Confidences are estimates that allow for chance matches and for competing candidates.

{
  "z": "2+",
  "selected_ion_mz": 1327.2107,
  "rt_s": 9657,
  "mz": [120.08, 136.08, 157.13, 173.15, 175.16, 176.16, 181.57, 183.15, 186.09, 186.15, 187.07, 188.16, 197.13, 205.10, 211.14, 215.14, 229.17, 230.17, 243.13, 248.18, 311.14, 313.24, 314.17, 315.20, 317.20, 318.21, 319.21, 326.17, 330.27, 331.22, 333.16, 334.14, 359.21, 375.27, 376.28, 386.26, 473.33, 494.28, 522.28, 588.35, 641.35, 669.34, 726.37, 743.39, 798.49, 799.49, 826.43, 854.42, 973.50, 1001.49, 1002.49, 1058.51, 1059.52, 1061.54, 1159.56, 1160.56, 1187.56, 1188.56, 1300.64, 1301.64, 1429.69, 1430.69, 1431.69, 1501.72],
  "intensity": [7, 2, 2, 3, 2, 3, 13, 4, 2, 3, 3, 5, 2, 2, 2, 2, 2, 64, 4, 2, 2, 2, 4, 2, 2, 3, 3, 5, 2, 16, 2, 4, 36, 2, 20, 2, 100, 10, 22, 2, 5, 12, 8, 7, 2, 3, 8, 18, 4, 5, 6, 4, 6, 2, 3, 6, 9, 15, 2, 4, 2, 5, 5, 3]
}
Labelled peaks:
120.08	imm. F
136.08	imm. Y
183.15	internal LP-CO
186.09	internal GQ
187.07	internal GE
205.10	internal FG
211.14	internal LP
215.14	internal EI-CO
230.17	intact tag
243.13	internal EI
311.14	internal YF
314.17	internal IEA
326.17	internal PID
331.22	a1
333.16	internal FGQ
334.14	internal FGE
359.21	b1
376.28	y1
473.33	y2
494.28	a2
522.28	b2
588.35	y3
641.35	a3
669.34	b3
726.37	b4
798.49	y5
826.43	a5
854.42	b5
973.50	a6
1001.49	b6
1058.51	b7
1159.56	a8
1187.56	b8
1300.64	b9
1429.69	b10
Likeliest peptide: (+229.16)-EYFGQFGEIEAIELPIDPK(+229.16)
Confidence: near certain, 99%
PTMs: a TMT 6/10/11-plex tag on the N-terminus and a TMT 6/10/11-plex tag on K19; Theoretical neutral mass: 2652.4093 Da; Mass error: -0.9 ppm; Matched intensity: 77%; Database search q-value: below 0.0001; Protein: Heterogeneous nuclear ribonucleoprotein A/B (Hnrnpab, Q99020); Organism: Mus musculus; Neutral mass: 2652.407 Da; Stretches of unproven order: A11-L14, P15-I16

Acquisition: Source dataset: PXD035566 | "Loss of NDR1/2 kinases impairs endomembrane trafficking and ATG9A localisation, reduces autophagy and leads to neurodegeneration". The analysed material came from Mus musculus. The sample: strain: C57BL/6J background; material: hippocampus; time: postnatal day 20; extract: total proteome (phospho-enrichment flow-through), high-pH reversed-phase fraction; tmt mix: 5 control and 5 Ndr1/2 double knockout hippocampi; fraction: high-pH fraction 4. enzyme=trypsin. Mass spectrometer Orbitrap Eclipse, fragmentation HCD.